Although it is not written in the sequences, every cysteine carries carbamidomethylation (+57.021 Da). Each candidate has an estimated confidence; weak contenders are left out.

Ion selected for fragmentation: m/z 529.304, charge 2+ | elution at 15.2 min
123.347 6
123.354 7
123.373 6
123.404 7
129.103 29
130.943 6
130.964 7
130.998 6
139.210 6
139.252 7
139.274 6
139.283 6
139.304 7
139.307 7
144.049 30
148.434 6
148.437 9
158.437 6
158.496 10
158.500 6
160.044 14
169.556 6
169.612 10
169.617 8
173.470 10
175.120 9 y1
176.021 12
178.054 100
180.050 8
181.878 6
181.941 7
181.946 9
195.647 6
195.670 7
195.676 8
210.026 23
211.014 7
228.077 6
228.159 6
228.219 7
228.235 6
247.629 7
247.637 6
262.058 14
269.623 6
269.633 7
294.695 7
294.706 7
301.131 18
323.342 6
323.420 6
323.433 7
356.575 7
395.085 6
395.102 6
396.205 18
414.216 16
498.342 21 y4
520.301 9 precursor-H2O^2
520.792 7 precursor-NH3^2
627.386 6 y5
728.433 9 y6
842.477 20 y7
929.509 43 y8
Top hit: KSNTEPLLR
Confidence: confident
Alternative assignments: none
Calculated mass: 1056.5928 Da; Bonds covered: 6 of 8; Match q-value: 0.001; Protein: Phosphomannomutase (MANB, Q1Q013); Location: 469-477

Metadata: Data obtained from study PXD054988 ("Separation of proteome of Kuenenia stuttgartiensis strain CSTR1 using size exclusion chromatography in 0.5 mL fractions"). Taxon: Candidatus Kuenenia stuttgartensis. Experimental condition: run type: fraction series; strain: CSTR1; material: cell extract; extract: size exclusion fraction F18 (0.5 mL); fraction: F18. The protein sample was treated with trypsin for digestion. Recorded with HCD fragmentation (instrument: Orbitrap Fusion).